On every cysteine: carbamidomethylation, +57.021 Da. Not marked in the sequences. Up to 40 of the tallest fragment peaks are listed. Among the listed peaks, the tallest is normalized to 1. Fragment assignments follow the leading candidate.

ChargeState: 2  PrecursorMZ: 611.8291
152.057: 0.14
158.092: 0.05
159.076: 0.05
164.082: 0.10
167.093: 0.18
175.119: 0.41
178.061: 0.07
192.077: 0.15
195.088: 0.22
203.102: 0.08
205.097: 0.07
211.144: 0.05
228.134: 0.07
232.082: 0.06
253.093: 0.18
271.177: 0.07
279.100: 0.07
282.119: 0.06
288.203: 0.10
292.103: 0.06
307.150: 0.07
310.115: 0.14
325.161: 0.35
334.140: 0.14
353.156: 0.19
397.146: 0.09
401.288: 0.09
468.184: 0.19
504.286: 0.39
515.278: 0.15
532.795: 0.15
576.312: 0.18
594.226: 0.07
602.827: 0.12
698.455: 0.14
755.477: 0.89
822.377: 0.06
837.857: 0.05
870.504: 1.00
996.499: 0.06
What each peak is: 175.119 y1 +R; 288.203 y2 +L; 401.288 y3 +I; 698.455 y6 +SPI; 755.477 y7 +G; 870.504 y8 +D; 504.286 y9++ +H; 532.795 y10++ +G; 576.312 y11++ +S; 159.076 b2 +AS; 353.156 b4 +GH; 468.184 b5 +D; 822.377 b9; 158.092 y1-NH3; 271.177 y2-NH3; 594.226 b7-H2O; 325.161 a4; 602.827 precursor-H2O++; 167.093 int(GH-CO); 195.088 int(GH); 211.144 int(PI); 253.093 int(HD); 282.119 int(SGH); 310.115 int(GHD); 397.146 int(SGHD)
Hits:
1. ASGHDGSPIILR (confidence 0.99)
Modified residues: none | Chemical formula: C52H87N17O17 | Calculated monoisotopic mass: 1221.6466 Da | Matched intensity: 80% | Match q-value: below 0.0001 | From protein: Peptide/nickel/opine uptake family ABC transporter, periplasmic substrate-binding protein (SPO2995, Q5LP55) | Residues: 393-404 | Species: Ruegeria pomeroyi | Precursor neutral mass: 1221.644 Da | Order not shown by the fragments: S7-I9

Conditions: The study covers Alteromonas macleodii and Ruegeria pomeroyi DSS-3. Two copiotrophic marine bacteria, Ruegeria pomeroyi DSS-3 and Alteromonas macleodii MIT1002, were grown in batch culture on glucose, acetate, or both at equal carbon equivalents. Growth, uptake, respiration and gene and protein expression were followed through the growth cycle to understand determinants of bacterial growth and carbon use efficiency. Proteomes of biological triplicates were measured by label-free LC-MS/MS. The sample: strain: DSS-3; material: cells; medium: glucose + acetate. Proteolysis: trypsin. Data acquired on Orbitrap Fusion.